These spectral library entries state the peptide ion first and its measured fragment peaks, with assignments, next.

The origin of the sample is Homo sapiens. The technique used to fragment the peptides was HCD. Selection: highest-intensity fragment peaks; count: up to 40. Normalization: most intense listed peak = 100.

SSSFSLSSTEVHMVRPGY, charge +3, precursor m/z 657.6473
-----
m/z=1500.350; RelativeIntensity=25
m/z=1174.813; RelativeIntensity=20
m/z=958.488; RelativeIntensity=34; annotation=y8
m/z=887.453; RelativeIntensity=59
m/z=859.423; RelativeIntensity=100; annotation=y7
m/z=855.913; RelativeIntensity=57
m/z=782.389; RelativeIntensity=87; annotation=y14++ isotope
m/z=781.887; RelativeIntensity=66; annotation=y14++
m/z=774.451; RelativeIntensity=31
m/z=750.345; RelativeIntensity=21
m/z=738.368; RelativeIntensity=73; annotation=y13++
m/z=730.337; RelativeIntensity=30
m/z=722.366; RelativeIntensity=26; annotation=y6
m/z=681.826; RelativeIntensity=94; annotation=y12++
m/z=591.325; RelativeIntensity=21; annotation=y5
m/z=492.259; RelativeIntensity=75; annotation=y4
m/z=430.216; RelativeIntensity=23; annotation=y7++
m/z=389.218; RelativeIntensity=17
m/z=336.154; RelativeIntensity=22; annotation=y3
m/z=314.171; RelativeIntensity=15
m/z=283.144; RelativeIntensity=14
m/z=273.884; RelativeIntensity=13
m/z=244.093; RelativeIntensity=70; annotation=b3-H2O
m/z=235.108; RelativeIntensity=17; annotation=int SF
m/z=226.081; RelativeIntensity=17
m/z=213.235; RelativeIntensity=12
m/z=207.112; RelativeIntensity=65; annotation=int SF-CO
m/z=201.122; RelativeIntensity=18; annotation=int SL
m/z=191.400; RelativeIntensity=11
m/z=175.072; RelativeIntensity=26; annotation=b2
m/z=173.488; RelativeIntensity=13
m/z=173.128; RelativeIntensity=14; annotation=int SL-CO
m/z=157.061; RelativeIntensity=11; annotation=b2-H2O
m/z=147.076; RelativeIntensity=25; annotation=a2
m/z=136.076; RelativeIntensity=16; annotation=immonium Y
m/z=132.111; RelativeIntensity=11
m/z=125.956; RelativeIntensity=10
m/z=120.081; RelativeIntensity=82; annotation=immonium F
m/z=110.072; RelativeIntensity=11; annotation=immonium H
-----
Estimated probability: 99%

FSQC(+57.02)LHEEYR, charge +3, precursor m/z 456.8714
-----
m/z=1006.444; RelativeIntensity=11; annotation=y7
m/z=846.412; RelativeIntensity=9; annotation=y6
m/z=733.328; RelativeIntensity=20; annotation=y5
m/z=611.271; RelativeIntensity=14; annotation=y9++
m/z=596.269; RelativeIntensity=14; annotation=y4
m/z=584.746; RelativeIntensity=5
m/z=559.245; RelativeIntensity=14; annotation=y8-NH3++
m/z=558.750; RelativeIntensity=9; annotation=y8-H2O++
m/z=503.725; RelativeIntensity=9; annotation=y7++
m/z=467.226; RelativeIntensity=5; annotation=y3
m/z=413.252; RelativeIntensity=46
m/z=385.256; RelativeIntensity=8
m/z=376.130; RelativeIntensity=5; annotation=int SQC(+57.02)
m/z=367.168; RelativeIntensity=10; annotation=y5++
m/z=338.183; RelativeIntensity=12; annotation=y2
m/z=325.213; RelativeIntensity=2
m/z=285.120; RelativeIntensity=2
m/z=255.146; RelativeIntensity=6
m/z=246.128; RelativeIntensity=3
m/z=235.109; RelativeIntensity=3; annotation=b2
m/z=221.849; RelativeIntensity=3
m/z=216.098; RelativeIntensity=7; annotation=int SQ
m/z=207.113; RelativeIntensity=10; annotation=a2
m/z=203.103; RelativeIntensity=2
m/z=185.166; RelativeIntensity=2
m/z=183.114; RelativeIntensity=2
m/z=181.061; RelativeIntensity=3
m/z=175.119; RelativeIntensity=11; annotation=y1
m/z=162.092; RelativeIntensity=6
m/z=158.093; RelativeIntensity=3; annotation=y1-NH3
m/z=147.113; RelativeIntensity=5
m/z=136.076; RelativeIntensity=9; annotation=immonium Y
m/z=133.043; RelativeIntensity=3; annotation=immonium C(cam)
m/z=130.087; RelativeIntensity=4
m/z=129.103; RelativeIntensity=11
m/z=120.081; RelativeIntensity=100; annotation=immonium F
m/z=110.072; RelativeIntensity=10; annotation=immonium H
m/z=105.067; RelativeIntensity=5
m/z=103.055; RelativeIntensity=6
m/z=101.072; RelativeIntensity=3; annotation=immonium Q
-----
Estimated probability: 99%

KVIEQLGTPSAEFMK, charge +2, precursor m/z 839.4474
-----
m/z=1450.729; RelativeIntensity=25; annotation=y13
m/z=1337.644; RelativeIntensity=25; annotation=y12
m/z=1307.700; RelativeIntensity=19
m/z=1253.675; RelativeIntensity=15; annotation=b12
m/z=1226.717; RelativeIntensity=14
m/z=1208.599; RelativeIntensity=15; annotation=y11
m/z=1191.575; RelativeIntensity=13; annotation=y11-NH3
m/z=1110.485; RelativeIntensity=20
m/z=1082.531; RelativeIntensity=17
m/z=1080.542; RelativeIntensity=32; annotation=y10
m/z=1046.478; RelativeIntensity=10
m/z=997.399; RelativeIntensity=11
m/z=967.457; RelativeIntensity=75; annotation=y9
m/z=929.133; RelativeIntensity=10
m/z=910.435; RelativeIntensity=14; annotation=y8
m/z=877.427; RelativeIntensity=13
m/z=869.513; RelativeIntensity=19; annotation=b8
m/z=830.451; RelativeIntensity=14; annotation=prec-H2O++
m/z=821.419; RelativeIntensity=11
m/z=809.387; RelativeIntensity=64; annotation=y7
m/z=711.442; RelativeIntensity=19; annotation=b6
m/z=425.222; RelativeIntensity=23; annotation=y3
m/z=371.194; RelativeIntensity=16; annotation=int IEQ
m/z=341.256; RelativeIntensity=22; annotation=b3
m/z=278.154; RelativeIntensity=16; annotation=y2
m/z=243.109; RelativeIntensity=20
m/z=228.171; RelativeIntensity=12; annotation=b2
m/z=221.949; RelativeIntensity=13
m/z=213.160; RelativeIntensity=11; annotation=int VI
m/z=197.165; RelativeIntensity=19
m/z=185.165; RelativeIntensity=18; annotation=int VI-CO
m/z=185.129; RelativeIntensity=11
m/z=183.150; RelativeIntensity=12
m/z=175.119; RelativeIntensity=21
m/z=147.113; RelativeIntensity=31; annotation=y1
m/z=136.076; RelativeIntensity=24
m/z=130.087; RelativeIntensity=12; annotation=y1-NH3
m/z=129.103; RelativeIntensity=100; annotation=y1-H2O
m/z=120.081; RelativeIntensity=34; annotation=immonium F
m/z=110.072; RelativeIntensity=11
-----
Estimated probability: 99%

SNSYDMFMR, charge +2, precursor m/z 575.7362
-----
m/z=956.415; RelativeIntensity=14
m/z=949.389; RelativeIntensity=57; annotation=y7
m/z=885.380; RelativeIntensity=17
m/z=862.361; RelativeIntensity=26; annotation=y6
m/z=738.313; RelativeIntensity=14
m/z=699.294; RelativeIntensity=67; annotation=y5
m/z=652.305; RelativeIntensity=14
m/z=609.268; RelativeIntensity=18
m/z=595.760; RelativeIntensity=28
m/z=584.267; RelativeIntensity=45; annotation=y4
m/z=552.244; RelativeIntensity=13
m/z=478.712; RelativeIntensity=13
m/z=472.209; RelativeIntensity=10
m/z=453.227; RelativeIntensity=18; annotation=y3
m/z=443.193; RelativeIntensity=10
m/z=407.156; RelativeIntensity=21
m/z=389.145; RelativeIntensity=11
m/z=289.115; RelativeIntensity=10; annotation=b3
m/z=271.103; RelativeIntensity=11; annotation=b3-H2O
m/z=259.093; RelativeIntensity=9
m/z=249.159; RelativeIntensity=12
m/z=241.082; RelativeIntensity=10
m/z=235.108; RelativeIntensity=13
m/z=231.097; RelativeIntensity=15
m/z=223.108; RelativeIntensity=13
m/z=207.113; RelativeIntensity=17
m/z=202.082; RelativeIntensity=58; annotation=b2
m/z=201.123; RelativeIntensity=17
m/z=185.056; RelativeIntensity=20; annotation=b2-NH3
m/z=175.119; RelativeIntensity=36; annotation=y1
m/z=174.087; RelativeIntensity=11; annotation=a2
m/z=157.061; RelativeIntensity=22
m/z=136.076; RelativeIntensity=100; annotation=immonium Y
m/z=129.102; RelativeIntensity=11
m/z=120.081; RelativeIntensity=36; annotation=immonium F
m/z=115.051; RelativeIntensity=12
m/z=110.072; RelativeIntensity=10
m/z=102.055; RelativeIntensity=22
m/z=86.097; RelativeIntensity=66
m/z=84.045; RelativeIntensity=18
-----
Estimated probability: 99%

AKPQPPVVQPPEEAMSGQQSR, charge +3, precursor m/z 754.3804
-----
m/z=1316.591; RelativeIntensity=15; annotation=y12
m/z=1219.542; RelativeIntensity=18; annotation=y11
m/z=1168.555; RelativeIntensity=8
m/z=1167.543; RelativeIntensity=5
m/z=1088.512; RelativeIntensity=10
m/z=993.441; RelativeIntensity=9; annotation=y9
m/z=945.554; RelativeIntensity=35; annotation=b9
m/z=925.447; RelativeIntensity=11
m/z=867.407; RelativeIntensity=5
m/z=864.398; RelativeIntensity=10; annotation=y8
m/z=860.453; RelativeIntensity=8
m/z=817.492; RelativeIntensity=9; annotation=b8
m/z=793.364; RelativeIntensity=16; annotation=y7
m/z=723.345; RelativeIntensity=4
m/z=720.439; RelativeIntensity=4
m/z=718.428; RelativeIntensity=10; annotation=b7
m/z=694.379; RelativeIntensity=5
m/z=662.325; RelativeIntensity=18; annotation=y6
m/z=660.369; RelativeIntensity=5
m/z=658.800; RelativeIntensity=100; annotation=y12++
m/z=639.304; RelativeIntensity=5
m/z=610.274; RelativeIntensity=5; annotation=y11++
m/z=575.290; RelativeIntensity=10; annotation=y5
m/z=521.310; RelativeIntensity=12; annotation=int PPVVQ
m/z=393.249; RelativeIntensity=4; annotation=int PPVV
m/z=343.234; RelativeIntensity=12
m/z=341.219; RelativeIntensity=5
m/z=294.182; RelativeIntensity=5; annotation=int PPV
m/z=263.071; RelativeIntensity=10
m/z=239.114; RelativeIntensity=10
m/z=233.165; RelativeIntensity=4
m/z=227.103; RelativeIntensity=4; annotation=int PE
m/z=213.160; RelativeIntensity=4
m/z=185.165; RelativeIntensity=11
m/z=175.120; RelativeIntensity=5; annotation=y1
m/z=147.113; RelativeIntensity=5
m/z=136.076; RelativeIntensity=12
m/z=129.103; RelativeIntensity=20
m/z=110.072; RelativeIntensity=10
m/z=101.072; RelativeIntensity=11; annotation=immonium Q
-----
Estimated probability: 99%